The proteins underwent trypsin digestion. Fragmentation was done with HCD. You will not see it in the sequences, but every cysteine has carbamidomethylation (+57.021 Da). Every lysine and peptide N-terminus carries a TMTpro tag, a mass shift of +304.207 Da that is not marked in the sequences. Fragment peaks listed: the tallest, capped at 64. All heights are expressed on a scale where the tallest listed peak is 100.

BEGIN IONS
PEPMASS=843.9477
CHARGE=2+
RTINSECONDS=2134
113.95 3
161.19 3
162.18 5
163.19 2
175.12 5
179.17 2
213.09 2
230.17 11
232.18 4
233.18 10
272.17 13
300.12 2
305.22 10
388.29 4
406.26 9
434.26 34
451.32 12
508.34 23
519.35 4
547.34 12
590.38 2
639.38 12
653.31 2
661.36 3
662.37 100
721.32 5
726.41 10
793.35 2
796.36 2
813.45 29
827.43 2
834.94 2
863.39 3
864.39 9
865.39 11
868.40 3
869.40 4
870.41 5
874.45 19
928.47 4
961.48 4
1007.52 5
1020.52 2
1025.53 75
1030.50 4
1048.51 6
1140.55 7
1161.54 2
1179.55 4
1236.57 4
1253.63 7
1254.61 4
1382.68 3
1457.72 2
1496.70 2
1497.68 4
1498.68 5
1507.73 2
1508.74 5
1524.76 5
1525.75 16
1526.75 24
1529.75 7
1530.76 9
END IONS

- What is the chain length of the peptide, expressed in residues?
  The peptide is 10 residues long.

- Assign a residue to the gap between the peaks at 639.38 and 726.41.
  Between the peaks lies a gap of 87.03, matching serine (S), for which the residue mass is 87.03.

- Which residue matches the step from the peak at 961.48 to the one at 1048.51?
  The two peaks differ by 87.03; this matches serine (S), residue mass 87.03.

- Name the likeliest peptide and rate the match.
  ELDPDSSMGK (0.99)

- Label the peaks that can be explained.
  213.09 (internal DP), 300.12 (internal PDS), 305.22 (whole tag), 406.26 (a1), 434.26 (b1), 451.32 (y1), 508.34 (y2), 519.35 (a2), 547.34 (b2), 639.38 (y3), 662.37 (b3), 726.41 (y4), 813.45 (y5), 834.94 (p-H2O²⁺), 874.45 (b5), 928.47 (y6), 961.48 (b6), 1007.52 (y7-H2O), 1020.52 (a7), 1025.53 (y7), 1030.50 (b7-H2O), 1048.51 (b7), 1140.55 (y8), 1161.54 (b8-H2O), 1179.55 (b8), 1236.57 (b9), 1253.63 (y9)

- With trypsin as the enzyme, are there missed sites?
  Count: 0.